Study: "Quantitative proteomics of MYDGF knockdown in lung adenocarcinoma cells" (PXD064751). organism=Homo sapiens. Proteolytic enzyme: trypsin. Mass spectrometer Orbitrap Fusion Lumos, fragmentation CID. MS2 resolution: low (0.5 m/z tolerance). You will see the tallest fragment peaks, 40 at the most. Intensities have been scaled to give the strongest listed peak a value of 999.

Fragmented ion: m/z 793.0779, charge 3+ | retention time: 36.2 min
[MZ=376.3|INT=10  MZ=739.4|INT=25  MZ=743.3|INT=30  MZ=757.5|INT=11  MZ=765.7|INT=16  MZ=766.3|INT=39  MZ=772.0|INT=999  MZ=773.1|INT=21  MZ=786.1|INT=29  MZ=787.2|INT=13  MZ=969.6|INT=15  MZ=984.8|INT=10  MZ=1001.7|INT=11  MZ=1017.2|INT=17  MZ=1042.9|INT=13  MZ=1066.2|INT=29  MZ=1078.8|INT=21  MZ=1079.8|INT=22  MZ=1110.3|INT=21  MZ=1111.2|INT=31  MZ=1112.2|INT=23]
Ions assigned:
| m/z | ion |
|---|---|
| 376.3 | y1 |
| 739.4 | y4 |
| 786.1 | y11++ |
Leading candidate: (tmt)-DAEM(ox)DRIFANTESYLK(tmt), probability 90%
Modifications: a TMT 6/10/11-plex tag on the N-terminus, oxidation on M4 and a TMT 6/10/11-plex tag on K16; Formula: C98[13C]8H167N23[15N]2O34S; Calculated mass: 2376.2037 Da; Precursor error: +3.4 ppm; Share of listed intensity explained: 5%; Cleavages seen: 3 of 15; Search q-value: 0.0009; Source protein: Nuclear cap-binding protein subunit 1 (NCBP1, Q09161); Location: 189-204; Protein's organism: Homo sapiens; Neutral mass: 2376.212 Da; Order taken from the database: D1-D5, R6-E12, S13-L15